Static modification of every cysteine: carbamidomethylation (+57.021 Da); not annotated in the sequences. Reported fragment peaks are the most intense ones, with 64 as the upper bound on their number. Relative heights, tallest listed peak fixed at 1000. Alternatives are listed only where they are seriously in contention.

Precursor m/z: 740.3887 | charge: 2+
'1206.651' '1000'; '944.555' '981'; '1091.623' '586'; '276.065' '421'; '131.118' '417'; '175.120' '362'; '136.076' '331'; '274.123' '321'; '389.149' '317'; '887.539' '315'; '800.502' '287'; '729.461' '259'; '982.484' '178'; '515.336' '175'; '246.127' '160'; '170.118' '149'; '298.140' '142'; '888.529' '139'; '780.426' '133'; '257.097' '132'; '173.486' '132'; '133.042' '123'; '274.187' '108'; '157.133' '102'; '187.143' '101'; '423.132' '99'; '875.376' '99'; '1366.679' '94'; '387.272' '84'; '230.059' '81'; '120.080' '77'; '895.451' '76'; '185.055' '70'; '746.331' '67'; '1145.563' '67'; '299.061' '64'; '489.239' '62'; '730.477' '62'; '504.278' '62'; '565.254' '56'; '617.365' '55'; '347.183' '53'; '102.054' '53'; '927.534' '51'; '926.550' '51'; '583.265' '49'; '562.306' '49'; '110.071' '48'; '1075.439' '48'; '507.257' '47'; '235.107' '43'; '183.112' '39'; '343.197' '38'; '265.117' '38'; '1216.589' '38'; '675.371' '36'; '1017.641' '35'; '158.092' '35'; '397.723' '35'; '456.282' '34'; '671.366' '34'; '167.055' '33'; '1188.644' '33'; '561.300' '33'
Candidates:
* LCDFGSAK(+86.04)QLVR, probability 90%
Modified residues: hydroxyisobutyrylation on K8
Formula: C64H106N18O20S
Precursor error: +5.2 ppm
Matched intensity: 63%
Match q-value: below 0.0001
Order taken from the database: none
Ion assignments: imm. F at 120.08 | imm. C(cam) at 133.04 | y1-17 at 158.09 | y1 at 175.12 | a2 at 246.13 | b2 at 274.12 | y2 at 274.19 | int(CD) at 276.07 | int(K(+86.04)Q) at 343.20 | y3 at 387.27 | b3 at 389.15 | int(CDF) at 423.13 | int(K(+86.04)QL) at 456.28 | y4 at 515.34 | y5 at 729.46 | y6 at 800.50 | y7 at 887.54 | y8-18 at 926.55 | y8-17 at 927.53 | y8 at 944.56 | y9 at 1091.62 | y10-18 at 1188.64 | y10 at 1206.65 | y11 at 1366.68

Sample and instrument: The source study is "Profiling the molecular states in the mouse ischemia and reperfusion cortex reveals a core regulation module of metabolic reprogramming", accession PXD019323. Organism of origin: Mus musculus. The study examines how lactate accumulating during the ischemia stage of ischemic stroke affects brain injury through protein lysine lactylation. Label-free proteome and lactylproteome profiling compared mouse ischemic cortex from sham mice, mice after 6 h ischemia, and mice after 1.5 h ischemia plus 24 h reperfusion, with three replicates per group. Proteins were proteolysed with trypsin. Spectra were acquired by HCD fragmentation; the instrument was Q Exactive Plus.